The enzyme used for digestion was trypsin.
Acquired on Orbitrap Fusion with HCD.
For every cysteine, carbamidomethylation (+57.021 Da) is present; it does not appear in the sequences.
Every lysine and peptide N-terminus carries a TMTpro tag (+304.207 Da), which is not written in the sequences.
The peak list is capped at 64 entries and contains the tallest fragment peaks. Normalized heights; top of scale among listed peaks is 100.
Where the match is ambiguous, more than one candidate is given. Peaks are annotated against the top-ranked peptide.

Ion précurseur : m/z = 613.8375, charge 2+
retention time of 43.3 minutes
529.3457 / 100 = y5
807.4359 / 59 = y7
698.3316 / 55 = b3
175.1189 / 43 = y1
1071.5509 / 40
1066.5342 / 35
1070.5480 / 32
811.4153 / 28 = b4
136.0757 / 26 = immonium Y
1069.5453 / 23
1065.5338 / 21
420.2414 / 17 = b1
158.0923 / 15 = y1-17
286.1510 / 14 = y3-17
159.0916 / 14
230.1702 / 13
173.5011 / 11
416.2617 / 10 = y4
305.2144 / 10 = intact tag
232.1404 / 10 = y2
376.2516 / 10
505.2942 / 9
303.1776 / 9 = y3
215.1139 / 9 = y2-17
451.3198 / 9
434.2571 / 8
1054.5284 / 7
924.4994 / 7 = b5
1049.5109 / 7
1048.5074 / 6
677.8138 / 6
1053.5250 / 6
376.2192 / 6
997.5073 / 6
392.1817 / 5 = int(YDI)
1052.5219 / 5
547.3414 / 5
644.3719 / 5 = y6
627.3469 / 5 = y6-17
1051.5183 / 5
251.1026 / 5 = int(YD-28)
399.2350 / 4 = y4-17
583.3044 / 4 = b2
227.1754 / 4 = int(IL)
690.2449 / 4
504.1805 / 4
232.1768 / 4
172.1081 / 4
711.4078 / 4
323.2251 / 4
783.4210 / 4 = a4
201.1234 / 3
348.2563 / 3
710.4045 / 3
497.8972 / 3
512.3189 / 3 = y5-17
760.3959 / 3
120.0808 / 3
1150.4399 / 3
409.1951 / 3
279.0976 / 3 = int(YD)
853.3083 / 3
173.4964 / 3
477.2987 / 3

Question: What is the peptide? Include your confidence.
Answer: DYDILAGR 99%

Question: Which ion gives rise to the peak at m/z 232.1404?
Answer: m/z: 232.1404 | Ion: y2 | Description: the last 2 residues (GR), charge 1+

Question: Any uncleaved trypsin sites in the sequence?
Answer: Missed sites: 0.

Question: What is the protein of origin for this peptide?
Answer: Teneurin transmembrane protein 3 (Tenm3, A0ABK0M886), residues 2377 to 2384.

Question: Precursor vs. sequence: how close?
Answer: Calculated m/z 613.8386 implies an error of -1.9 ppm.